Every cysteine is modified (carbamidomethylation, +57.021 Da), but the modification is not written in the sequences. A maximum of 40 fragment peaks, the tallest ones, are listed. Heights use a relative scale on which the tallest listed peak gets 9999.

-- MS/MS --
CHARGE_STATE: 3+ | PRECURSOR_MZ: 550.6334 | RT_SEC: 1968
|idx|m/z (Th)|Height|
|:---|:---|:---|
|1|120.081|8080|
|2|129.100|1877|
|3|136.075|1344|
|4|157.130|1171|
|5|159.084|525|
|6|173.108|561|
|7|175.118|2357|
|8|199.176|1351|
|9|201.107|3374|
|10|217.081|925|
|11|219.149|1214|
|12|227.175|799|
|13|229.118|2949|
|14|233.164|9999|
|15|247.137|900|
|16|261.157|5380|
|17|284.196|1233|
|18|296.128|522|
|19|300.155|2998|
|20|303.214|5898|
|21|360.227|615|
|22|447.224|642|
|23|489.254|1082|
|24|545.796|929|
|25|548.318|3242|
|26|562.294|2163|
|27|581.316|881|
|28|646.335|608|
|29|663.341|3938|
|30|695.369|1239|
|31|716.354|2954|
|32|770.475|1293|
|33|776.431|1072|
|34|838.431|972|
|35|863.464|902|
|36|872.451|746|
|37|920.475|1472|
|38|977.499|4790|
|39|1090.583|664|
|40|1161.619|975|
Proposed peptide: LFVEALGGSITGSDKR
Assignment confidence: 99%
Elemental formula: C72H120N20O24 | Precursor error: -0.0 ppm | Backbone bonds with an ion: 12 of 15 | Precursor neutral mass: 1648.878 Da | Residues whose order the peaks leave open: L1-F2, G12-D14
Assigned peaks: imm F 120.08, y1 175.12, internal VE 229.12, a2 233.16, b2 261.16, internal VEA 300.16, y2 303.21, b3 360.23, internal FVEA 447.22, y10++ 489.25, y11++ 545.80, y5 562.29, y12++ 581.32, y6 663.34, y14++ 695.37, y7 776.43, y8 863.46, y9 920.48, y10 977.50, y11 1090.58, y12 1161.62

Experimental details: Species of origin: Musa AAB Group. Recorded for this sample: material: fruit pulp; extract: phenol extraction, ammonium acetate precipitation, tryptic digest. Digestion protease: trypsin. Instrument of acquisition: Q Exactive.